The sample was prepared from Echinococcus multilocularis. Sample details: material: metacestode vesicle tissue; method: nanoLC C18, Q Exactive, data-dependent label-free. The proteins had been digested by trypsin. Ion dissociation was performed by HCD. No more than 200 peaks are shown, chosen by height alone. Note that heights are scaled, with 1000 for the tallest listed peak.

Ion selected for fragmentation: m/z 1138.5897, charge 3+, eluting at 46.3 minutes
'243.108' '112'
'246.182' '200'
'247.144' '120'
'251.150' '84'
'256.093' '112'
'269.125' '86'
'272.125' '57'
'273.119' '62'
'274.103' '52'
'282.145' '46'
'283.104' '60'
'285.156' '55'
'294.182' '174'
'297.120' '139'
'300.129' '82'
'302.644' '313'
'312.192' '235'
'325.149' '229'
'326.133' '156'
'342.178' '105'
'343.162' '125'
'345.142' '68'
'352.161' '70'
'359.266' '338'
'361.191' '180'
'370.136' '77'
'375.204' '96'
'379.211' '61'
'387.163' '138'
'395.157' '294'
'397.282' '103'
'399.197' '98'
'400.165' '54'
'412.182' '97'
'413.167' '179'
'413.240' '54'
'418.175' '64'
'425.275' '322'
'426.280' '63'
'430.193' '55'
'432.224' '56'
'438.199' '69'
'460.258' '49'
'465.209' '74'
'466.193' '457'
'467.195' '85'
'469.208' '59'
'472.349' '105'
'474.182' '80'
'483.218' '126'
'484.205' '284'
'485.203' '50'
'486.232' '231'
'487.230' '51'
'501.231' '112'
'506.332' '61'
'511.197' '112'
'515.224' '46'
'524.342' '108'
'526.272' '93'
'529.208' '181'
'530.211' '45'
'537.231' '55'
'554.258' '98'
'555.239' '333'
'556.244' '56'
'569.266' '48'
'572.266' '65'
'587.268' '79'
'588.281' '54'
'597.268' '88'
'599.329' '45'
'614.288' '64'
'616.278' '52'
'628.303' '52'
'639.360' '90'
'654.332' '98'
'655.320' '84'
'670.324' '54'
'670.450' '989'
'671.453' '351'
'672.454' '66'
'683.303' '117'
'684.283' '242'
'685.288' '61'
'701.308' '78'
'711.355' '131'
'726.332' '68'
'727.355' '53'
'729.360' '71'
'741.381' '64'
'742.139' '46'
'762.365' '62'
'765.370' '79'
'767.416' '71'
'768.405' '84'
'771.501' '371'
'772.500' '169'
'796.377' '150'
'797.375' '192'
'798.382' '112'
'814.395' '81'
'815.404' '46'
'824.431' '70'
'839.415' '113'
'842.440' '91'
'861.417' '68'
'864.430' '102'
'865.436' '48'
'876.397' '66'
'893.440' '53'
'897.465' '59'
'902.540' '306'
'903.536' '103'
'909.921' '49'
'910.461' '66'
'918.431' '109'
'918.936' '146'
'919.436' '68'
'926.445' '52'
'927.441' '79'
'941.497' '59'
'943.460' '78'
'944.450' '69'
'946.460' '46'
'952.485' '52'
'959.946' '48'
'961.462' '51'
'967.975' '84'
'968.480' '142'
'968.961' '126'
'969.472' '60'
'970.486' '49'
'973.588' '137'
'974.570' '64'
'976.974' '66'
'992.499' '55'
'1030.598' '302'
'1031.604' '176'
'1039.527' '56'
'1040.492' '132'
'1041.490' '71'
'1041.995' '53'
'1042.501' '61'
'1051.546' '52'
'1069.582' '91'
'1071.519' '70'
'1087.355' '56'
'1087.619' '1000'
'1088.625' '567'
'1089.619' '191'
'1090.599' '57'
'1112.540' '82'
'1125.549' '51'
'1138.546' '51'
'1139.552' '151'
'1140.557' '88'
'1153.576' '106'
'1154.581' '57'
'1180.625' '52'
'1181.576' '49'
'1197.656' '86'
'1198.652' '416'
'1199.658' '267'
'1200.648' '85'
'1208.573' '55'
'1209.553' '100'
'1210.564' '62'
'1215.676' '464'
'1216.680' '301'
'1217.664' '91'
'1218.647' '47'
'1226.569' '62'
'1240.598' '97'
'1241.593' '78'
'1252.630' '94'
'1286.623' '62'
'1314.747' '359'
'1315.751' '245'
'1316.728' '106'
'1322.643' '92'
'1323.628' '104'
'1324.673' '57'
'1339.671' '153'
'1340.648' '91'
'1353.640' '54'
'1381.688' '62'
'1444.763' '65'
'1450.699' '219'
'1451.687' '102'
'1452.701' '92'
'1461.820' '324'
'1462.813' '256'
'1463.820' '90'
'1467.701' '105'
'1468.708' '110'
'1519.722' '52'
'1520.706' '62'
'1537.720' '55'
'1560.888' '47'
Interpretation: QVDSAAELFQHLQSGQNVFVQGGAMTPTILVK
Posterior probability: 99%
Precursor error: +0.7 ppm | Bonds covered: 20 of 31 | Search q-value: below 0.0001 | Protein: Acetyl coenzyme A hydrolase transferase (EmuJ_001087900, A0A068YM40) | Protein positions: 40-71 | Observed mass: 3412.747 Da | Order taken from the database: Q1-D3, Q10-L12, Q13-N17, G23-A24, P27-T28, V31-K32
Annotation: int QN = 243.108 | y2 = 246.182 | int VF = 247.144 | int HL = 251.150 | int DSA-H2O = 256.093 | int AAE = 272.125 | int QSG = 273.119 | int DSA = 274.103 | int VQG = 285.156 | int PTI-H2O = 294.182 | int GQN = 300.129 | int PTI = 312.192 | b3-H2O = 325.149 | b3-NH3 = 326.133 | int QNV = 342.178 | b3 = 343.162 | int DSAA = 345.142 | y3 = 359.266 | int NVF = 361.191 | int FVQ = 375.204 | int QHL = 379.211 | int SGQN = 387.163 | int GQNV = 399.197 | b4-H2O = 412.182 | b4-NH3 = 413.167 | int TPTI = 413.240 | int PTIL = 425.275 | int PTIL iso1 = 426.280 | b4 = 430.193 | int FVQG = 432.224 | int NVFV = 460.258 | y4 = 472.349 | b5-H2O = 483.218 | b5-NH3 = 484.205 | b5-NH3 iso1 = 485.203 | b5 = 501.231 | int PTILV = 524.342 | b6-H2O = 554.258 | b6-NH3 = 555.239 | b6-NH3 iso1 = 556.244 | b6 = 572.266 | y6 = 670.450 | y6 iso1 = 671.453 | y6 iso2 = 672.454 | b7-H2O = 683.303 | b7-NH3 = 684.283 | b7-NH3 iso1 = 685.288 | b7 = 701.308 | y7 = 771.501 | y7 iso1 = 772.500 | b8-H2O = 796.377 | b8-NH3 = 797.375 | b8-NH3 iso1 = 798.382 | b8 = 814.395 | b8 iso1 = 815.404 | b16-H2O^2+ = 861.417 | y8 = 902.540 | y8 iso1 = 903.536 | b17-H2O^2+ = 918.431 | b17-NH3^2+ = 918.936 | b17-NH3^2+ iso1 = 919.436 | b17^2+ = 927.441 | b9-H2O = 943.460 | b9 = 961.462 | b18-H2O^2+ = 967.975 | b18-H2O^2+ iso1 = 968.480 | b18^2+ = 976.974 | y10 = 1030.598 | y10 iso1 = 1031.604 | b10-H2O = 1071.519 | y11 = 1087.619 | y11 iso1 = 1088.625 | y11 iso2 = 1089.619 | y12-NH3 = 1198.652 | y12-NH3 iso1 = 1199.658 | b11-H2O = 1208.573 | b11-NH3 = 1209.553 | b11-NH3 iso1 = 1210.564 | y12 = 1215.676 | y12 iso1 = 1216.680 | y23-NH3^2+ = 1218.647 | y13 = 1314.747 | y13 iso1 = 1315.751 | b12-NH3 = 1322.643 | b12 = 1339.671 | b13-NH3 = 1450.699 | y14 = 1461.820 | y14 iso1 = 1462.813 | y14 iso2 = 1463.820 | b14-NH3 = 1537.720 | y15 = 1560.888